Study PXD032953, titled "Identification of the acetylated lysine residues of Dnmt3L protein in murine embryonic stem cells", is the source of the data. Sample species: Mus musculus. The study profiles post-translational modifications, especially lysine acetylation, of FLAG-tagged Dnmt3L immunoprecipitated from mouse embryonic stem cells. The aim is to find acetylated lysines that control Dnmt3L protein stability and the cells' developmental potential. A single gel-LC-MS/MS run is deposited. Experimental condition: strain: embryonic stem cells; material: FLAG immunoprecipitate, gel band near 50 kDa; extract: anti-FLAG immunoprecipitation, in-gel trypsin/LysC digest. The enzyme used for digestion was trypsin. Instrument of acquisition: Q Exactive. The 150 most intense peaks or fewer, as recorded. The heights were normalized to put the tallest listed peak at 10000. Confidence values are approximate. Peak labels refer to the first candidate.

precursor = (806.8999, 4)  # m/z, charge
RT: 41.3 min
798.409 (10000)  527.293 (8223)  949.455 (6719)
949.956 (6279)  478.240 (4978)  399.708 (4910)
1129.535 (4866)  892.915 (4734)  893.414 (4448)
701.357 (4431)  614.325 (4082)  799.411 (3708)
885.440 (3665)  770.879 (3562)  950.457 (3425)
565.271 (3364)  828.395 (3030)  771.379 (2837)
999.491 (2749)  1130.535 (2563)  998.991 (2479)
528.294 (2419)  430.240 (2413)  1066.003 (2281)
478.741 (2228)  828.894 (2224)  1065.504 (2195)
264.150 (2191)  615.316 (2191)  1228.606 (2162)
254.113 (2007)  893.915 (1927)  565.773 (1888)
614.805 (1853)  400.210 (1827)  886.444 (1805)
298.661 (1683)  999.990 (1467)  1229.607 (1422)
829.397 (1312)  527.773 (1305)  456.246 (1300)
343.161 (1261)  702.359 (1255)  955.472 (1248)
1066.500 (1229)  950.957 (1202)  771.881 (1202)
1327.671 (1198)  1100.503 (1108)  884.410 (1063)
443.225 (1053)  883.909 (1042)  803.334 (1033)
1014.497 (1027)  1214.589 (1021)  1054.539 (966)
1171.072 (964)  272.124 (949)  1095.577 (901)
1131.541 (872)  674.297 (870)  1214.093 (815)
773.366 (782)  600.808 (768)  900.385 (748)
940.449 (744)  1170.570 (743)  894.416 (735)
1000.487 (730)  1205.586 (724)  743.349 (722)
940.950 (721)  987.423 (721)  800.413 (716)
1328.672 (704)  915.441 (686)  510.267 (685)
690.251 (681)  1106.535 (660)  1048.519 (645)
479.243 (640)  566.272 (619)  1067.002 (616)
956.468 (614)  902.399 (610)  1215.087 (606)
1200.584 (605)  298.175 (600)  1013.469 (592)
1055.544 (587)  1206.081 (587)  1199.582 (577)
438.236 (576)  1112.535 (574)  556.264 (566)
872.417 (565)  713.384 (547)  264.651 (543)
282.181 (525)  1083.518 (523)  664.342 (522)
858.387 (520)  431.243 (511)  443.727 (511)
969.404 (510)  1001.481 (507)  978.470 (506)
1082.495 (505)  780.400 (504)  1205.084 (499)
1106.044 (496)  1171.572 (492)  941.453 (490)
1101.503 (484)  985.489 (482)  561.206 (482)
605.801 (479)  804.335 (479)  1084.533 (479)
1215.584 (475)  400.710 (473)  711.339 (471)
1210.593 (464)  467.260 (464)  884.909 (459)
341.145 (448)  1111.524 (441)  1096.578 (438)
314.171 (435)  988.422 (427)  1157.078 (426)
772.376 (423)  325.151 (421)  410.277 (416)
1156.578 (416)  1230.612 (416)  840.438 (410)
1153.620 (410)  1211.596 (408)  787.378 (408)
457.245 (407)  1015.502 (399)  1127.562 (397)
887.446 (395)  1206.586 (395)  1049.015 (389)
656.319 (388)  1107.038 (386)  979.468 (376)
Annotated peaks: no assignments
Assignment: no reliable match
Observed mass: 3223.570 Da